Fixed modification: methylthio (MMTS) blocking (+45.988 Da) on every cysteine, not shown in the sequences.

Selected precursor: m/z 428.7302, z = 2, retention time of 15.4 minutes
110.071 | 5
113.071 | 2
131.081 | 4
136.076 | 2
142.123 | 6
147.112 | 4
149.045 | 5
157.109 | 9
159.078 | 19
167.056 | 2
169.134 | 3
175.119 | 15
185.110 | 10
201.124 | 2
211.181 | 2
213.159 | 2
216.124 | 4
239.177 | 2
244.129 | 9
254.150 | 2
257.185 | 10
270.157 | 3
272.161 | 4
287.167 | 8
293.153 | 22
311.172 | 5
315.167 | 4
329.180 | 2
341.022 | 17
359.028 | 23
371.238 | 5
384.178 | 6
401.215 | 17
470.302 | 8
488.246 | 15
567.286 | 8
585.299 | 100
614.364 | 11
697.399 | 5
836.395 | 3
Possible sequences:
1. TGLPSPER: confident
Chemical formula: C36H61N11O13
Theoretical neutral mass: 855.4450 Da
Matched intensity: 56%
Neutral mass: 855.446 Da
Order not shown by the fragments: T1-G2, P6-E7
Peak labels:
585.299 → y5
293.153 → y5^2
159.078 → b2
401.215 → y3
488.246 → y4
175.119 → y1
157.109 → y1-18
567.286 → y5-18
131.081 → a2
272.161 → b3
254.150 → b3-18

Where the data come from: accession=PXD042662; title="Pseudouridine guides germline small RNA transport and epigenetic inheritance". The origin of the sample is Arabidopsis thaliana. The study asks whether pseudouridine marks inherited germline small RNAs in Arabidopsis and mouse. This proteomics part immunoprecipitates GFP-tagged NHP2, a cofactor of the pseudouridine synthase DKC1, from Arabidopsis plants and compares it with control immunoprecipitations from wild-type Col-0 plants to find interacting proteins such as Argonautes. Digestion enzyme: trypsin. MS used: Orbitrap Exploris 480.